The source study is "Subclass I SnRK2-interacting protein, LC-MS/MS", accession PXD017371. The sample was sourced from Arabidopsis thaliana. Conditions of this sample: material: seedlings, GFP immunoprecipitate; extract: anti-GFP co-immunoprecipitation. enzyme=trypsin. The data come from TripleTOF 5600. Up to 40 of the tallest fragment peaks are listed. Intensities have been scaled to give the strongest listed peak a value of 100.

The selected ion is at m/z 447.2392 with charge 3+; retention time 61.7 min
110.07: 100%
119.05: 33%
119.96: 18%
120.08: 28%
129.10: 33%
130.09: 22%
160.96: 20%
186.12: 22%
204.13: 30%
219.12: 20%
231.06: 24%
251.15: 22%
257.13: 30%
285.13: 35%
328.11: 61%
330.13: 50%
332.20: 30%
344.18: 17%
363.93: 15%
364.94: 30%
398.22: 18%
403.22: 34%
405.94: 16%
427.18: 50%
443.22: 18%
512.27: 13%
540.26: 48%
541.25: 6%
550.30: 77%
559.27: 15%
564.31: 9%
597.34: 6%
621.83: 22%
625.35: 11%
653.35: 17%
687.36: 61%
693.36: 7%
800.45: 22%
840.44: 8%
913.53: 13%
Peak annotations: no ion series assigned
Proposed peptide: no confident match
Neutral mass: 1338.696 Da